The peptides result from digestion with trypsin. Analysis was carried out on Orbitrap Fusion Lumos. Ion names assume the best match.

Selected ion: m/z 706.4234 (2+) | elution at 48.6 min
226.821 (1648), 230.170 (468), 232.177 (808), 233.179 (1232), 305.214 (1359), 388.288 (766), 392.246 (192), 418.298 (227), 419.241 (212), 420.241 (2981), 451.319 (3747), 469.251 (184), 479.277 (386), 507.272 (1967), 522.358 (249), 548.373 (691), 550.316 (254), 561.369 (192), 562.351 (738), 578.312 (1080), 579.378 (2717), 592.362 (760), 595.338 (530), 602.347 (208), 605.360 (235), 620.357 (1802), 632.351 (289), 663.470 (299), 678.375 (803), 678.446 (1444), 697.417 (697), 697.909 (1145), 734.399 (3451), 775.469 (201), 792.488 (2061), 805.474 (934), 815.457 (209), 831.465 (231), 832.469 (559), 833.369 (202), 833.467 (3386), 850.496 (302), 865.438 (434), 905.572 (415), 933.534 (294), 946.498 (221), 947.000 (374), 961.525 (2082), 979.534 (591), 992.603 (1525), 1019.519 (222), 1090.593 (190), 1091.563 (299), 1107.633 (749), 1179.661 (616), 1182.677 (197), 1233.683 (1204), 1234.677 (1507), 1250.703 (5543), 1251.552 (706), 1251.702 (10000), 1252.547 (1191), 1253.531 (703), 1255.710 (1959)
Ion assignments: 451.319 = y1 | 579.378 = y2 | 678.446 = y3 | 792.488 = y4 | 905.572 = y5 | 992.603 = y6 | 420.241 = b1 | 507.272 = b2 | 620.357 = b3 | 734.399 = b4 | 833.467 = b5 | 961.525 = b6 | 561.369 = y2-H2O | 562.351 = y2-NH3 | 775.469 = y4-NH3 | 602.347 = b3-H2O | 815.457 = b5-H2O | 392.246 = a1 | 479.277 = a2 | 592.362 = a3 | 805.474 = a5 | 933.534 = a6 | 697.417 = p-H2O 2+ | 697.909 = p-NH3 2+ | 305.214 = tag ion
Proposed peptide: [+304.2071]-DSINVQK[+304.2071]
Reliability: firm, 99%
Could also be: none
Error: -0.4 ppm | Measured neutral mass: 1410.832 Da